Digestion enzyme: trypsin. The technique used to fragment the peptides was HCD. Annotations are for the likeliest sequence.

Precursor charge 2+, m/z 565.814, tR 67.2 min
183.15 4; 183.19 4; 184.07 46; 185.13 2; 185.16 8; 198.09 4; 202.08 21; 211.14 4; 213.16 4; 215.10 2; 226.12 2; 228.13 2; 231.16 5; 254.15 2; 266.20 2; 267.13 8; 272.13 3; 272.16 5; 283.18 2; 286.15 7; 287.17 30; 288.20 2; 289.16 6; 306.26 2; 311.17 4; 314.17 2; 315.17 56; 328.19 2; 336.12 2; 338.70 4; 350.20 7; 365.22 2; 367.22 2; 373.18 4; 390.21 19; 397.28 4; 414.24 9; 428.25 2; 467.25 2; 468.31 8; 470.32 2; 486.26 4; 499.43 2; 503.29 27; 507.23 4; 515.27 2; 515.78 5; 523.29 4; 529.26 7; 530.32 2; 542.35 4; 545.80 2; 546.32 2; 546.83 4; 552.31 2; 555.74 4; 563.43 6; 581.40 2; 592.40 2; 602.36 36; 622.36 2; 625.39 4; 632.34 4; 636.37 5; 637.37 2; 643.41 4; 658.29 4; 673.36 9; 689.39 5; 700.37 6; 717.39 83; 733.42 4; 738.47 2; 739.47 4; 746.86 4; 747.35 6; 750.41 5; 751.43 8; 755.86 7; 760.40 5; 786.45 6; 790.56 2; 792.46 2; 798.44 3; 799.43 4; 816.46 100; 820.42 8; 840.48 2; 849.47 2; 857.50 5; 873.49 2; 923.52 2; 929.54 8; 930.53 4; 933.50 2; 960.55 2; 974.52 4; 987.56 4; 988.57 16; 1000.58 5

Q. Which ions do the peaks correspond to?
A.
- 289.16: y2
- 390.21: y3
- 503.29: y4
- 602.36: y5
- 717.39: y6
- 816.46: y7
- 929.54: y8
- 1000.58: y9
- 202.08: b2
- 315.17: b3
- 414.24: b4
- 529.26: b5
- 272.13: y2-NH3
- 373.18: y3-NH3
- 700.37: y6-NH3
- 798.44: y7-H2O
- 799.43: y7-NH3
- 184.07: b2-H2O
- 287.17: a3
- 185.13: int. AI
- 215.10: int. VD
- 314.17: int. VDV
- 328.19: int. IVD

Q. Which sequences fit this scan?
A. (carb)-SAIVDVLTNR
Certainty: near certain, 99%

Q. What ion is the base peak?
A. m/z 816.46 is due to y7, that is, the last 7 residues (VDVLTNR), charge 1+.

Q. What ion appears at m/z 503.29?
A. mz=503.29; ion=y4; description=the last 4 residues (LTNR), charge 1+